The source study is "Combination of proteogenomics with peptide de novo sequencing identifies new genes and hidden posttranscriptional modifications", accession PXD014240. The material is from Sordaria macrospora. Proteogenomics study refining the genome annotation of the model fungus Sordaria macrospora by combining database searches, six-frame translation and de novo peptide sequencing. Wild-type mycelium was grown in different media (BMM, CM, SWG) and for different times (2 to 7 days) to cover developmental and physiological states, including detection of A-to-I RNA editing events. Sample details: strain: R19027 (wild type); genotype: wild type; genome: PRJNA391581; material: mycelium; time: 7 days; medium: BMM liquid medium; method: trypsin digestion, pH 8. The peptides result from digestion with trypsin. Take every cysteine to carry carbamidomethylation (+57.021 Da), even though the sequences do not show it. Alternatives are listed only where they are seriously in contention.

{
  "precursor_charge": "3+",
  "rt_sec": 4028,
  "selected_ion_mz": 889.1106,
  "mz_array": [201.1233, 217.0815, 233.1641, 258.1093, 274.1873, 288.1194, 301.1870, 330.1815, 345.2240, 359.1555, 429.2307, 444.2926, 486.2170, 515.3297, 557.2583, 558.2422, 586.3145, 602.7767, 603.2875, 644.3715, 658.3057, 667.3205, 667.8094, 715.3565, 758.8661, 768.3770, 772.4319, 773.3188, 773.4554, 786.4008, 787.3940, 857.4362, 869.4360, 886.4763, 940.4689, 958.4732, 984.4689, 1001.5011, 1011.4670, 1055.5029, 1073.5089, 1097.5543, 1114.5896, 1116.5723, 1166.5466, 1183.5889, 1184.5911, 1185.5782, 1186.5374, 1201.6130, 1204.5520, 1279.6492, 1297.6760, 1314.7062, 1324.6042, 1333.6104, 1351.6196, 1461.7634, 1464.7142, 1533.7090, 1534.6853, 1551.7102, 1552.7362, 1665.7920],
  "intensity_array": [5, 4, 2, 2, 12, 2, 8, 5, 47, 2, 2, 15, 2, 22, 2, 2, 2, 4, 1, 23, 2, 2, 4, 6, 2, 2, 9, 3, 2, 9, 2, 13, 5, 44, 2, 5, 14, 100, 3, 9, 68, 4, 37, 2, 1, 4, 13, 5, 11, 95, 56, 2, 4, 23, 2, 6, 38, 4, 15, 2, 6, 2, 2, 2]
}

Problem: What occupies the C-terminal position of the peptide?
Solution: Arginine (R).

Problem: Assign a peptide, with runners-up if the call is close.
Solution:
- KATPTSEAATDMFLSLDNQEAVAVR (99%)

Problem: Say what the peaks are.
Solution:
| m/z | ion |
|---|---|
| 1001.5011 | y9 |
| 1201.6130 | y11 |
| 1073.5089 | b11 |
| 1204.5520 | b12 |
| 345.2240 | y3 |
| 886.4763 | y8 |
| 1351.6196 | b13 |
| 1114.5896 | y10 |
| 1314.7062 | y12 |
| 644.3715 | y6 |
| 515.3297 | y5 |
| 1464.7142 | b14 |
| 444.2926 | y4 |
| 984.4689 | y9-NH3 |
| 1184.5911 | y11-NH3 |
| 857.4362 | b9 |
| 274.1873 | y2 |
| 1186.5374 | b12-H2O |
| 772.4319 | y7 |
| 786.4008 | b8 |
| 1055.5029 | b11-H2O |
| 301.1870 | b3 |
| 1333.6104 | b13-H2O |
| 1534.6853 | b15-NH3 |
| 715.3565 | b7 |
| 958.4732 | b10 |
| 869.4360 | y8-NH3 |
| 201.1233 | LS internal |
| 1183.5889 | y11-H2O |
| 1297.6760 | y12-NH3 |
| 667.8094 | b13-NH3^2 |
| 1097.5543 | y10-NH3 |
| 217.0815 | SE internal |
| 1461.7634 | y13 |
| 602.7767 | b12^2 |
| 1011.4670 | b19^2 |
| 288.1194 | SEA internal |
| 429.2307 | LSLD internal |
| 486.2170 | PTSEA internal |
| 1551.7102 | b15 |
| 1533.7090 | b15-H2O |
| 359.1555 | SEAA internal |
| 586.3145 | b6 |
| 768.3770 | b8-H2O |
| 940.4689 | y17^2 |
| 557.2583 | PTSEAA internal |
| 258.1093 | QE internal |